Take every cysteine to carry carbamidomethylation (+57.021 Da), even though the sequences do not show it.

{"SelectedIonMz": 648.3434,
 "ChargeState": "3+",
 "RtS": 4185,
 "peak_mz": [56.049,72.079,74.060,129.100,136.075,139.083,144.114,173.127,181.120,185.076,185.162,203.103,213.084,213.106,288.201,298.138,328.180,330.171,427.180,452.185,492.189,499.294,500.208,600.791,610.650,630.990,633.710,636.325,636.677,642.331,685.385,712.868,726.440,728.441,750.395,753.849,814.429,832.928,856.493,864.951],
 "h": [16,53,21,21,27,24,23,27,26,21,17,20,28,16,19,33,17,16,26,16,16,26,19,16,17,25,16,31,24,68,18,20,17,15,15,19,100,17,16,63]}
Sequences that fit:
#1 [Acetyl]-ATTEEESAVKEPLDLIR [90%]
Calculated monoisotopic mass: 1941.9895 Da
Matched intensity: 47%
Bonds covered: 6 of 16
Observed mass: 1942.008 Da
Marked peaks:
72.079	immonium V
74.060	immonium T
203.103	internal-TT
288.201	y2
298.138	b3-H2O
427.180	b4-H2O
499.294	y4-NH3
610.650	y16+++
642.331	precursor-H2O+++
685.385	y12++
726.440	y6
814.429	y14++
864.951	y15++

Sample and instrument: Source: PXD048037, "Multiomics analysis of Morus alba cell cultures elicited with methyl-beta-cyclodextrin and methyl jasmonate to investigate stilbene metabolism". Species of origin: Morus alba. Conditions of this sample: material: suspension culture cells; extract: total protein, phenol extraction, tryptic digest. Digestion protease: trypsin. Instrument and fragmentation method: 6550 iFunnel Q-TOF LC/MS, CID.